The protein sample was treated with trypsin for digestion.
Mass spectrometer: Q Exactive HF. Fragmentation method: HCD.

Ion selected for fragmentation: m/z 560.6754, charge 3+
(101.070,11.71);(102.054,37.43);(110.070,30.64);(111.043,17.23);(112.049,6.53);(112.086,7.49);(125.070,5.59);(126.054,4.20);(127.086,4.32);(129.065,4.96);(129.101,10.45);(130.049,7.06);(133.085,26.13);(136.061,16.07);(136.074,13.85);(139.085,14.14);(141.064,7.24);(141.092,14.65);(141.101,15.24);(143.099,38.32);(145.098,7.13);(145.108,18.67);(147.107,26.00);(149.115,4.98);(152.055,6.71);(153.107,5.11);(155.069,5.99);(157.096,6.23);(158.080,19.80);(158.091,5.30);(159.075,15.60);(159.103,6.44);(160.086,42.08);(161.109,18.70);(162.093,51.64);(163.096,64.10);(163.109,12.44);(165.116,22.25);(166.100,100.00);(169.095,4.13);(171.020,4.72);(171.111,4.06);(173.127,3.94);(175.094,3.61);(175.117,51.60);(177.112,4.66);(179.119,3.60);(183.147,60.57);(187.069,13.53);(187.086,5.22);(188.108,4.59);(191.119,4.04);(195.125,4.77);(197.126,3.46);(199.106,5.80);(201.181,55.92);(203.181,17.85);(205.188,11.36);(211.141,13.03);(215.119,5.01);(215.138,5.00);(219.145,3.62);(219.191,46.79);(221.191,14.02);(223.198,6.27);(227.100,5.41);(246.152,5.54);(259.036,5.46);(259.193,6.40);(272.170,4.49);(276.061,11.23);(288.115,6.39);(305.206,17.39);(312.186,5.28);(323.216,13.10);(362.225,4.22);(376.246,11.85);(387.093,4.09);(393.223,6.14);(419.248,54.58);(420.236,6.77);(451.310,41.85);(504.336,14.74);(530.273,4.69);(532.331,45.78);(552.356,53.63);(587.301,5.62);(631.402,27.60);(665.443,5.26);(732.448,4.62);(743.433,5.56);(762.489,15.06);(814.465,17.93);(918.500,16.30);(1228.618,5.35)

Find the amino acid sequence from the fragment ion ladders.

The neutral mass calculated from the precursor m/z 560.6754 and charge 3+ is 1679.004 Da.

Reading from the C-terminal end, the y series starts at water plus a proton (19.018):
y1 451.310: +432.292 = K(+304.21)
y2 552.356: +101.046 = T
y3 665.443: +113.087 = L/I
y4 762.489: +97.046 = P
Delta mass, final y ion to intact peptide (MH+): 917.52 = an unread stretch

b ladder as read from the N-terminus, with a proton (1.007) as the base:
b1 419.248: +418.241 = N with the terminal +304.21
b2 532.331: +113.083 = L/I
b3 631.402: +99.071 = V
b4 732.448: +101.046 = T
b6 918.500: +186.052 = perhaps A + D, or E + G (order unknown)

Reading, N- to C-terminus: (itraq8)-NLVT(186.052 Da)PLTK(itraq8) (unresolved stretches are given as masses). Read L as L or I.

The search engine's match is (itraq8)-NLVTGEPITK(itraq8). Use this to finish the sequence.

186.052 Da is GE, whose residues add up to 186.064.
Its calculated mass is 1679.008 Da, and the precursor gives 1679.004.

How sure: very strong
Peaks accounted for:
mz,ion
451.310,y_1
552.356,y_2
665.443,y_3
762.489,y_4
419.248,b_1
532.331,b_2
631.402,b_3
732.448,b_4
918.500,b_6
504.336,a_2
102.054,imm. E
305.206,intact tag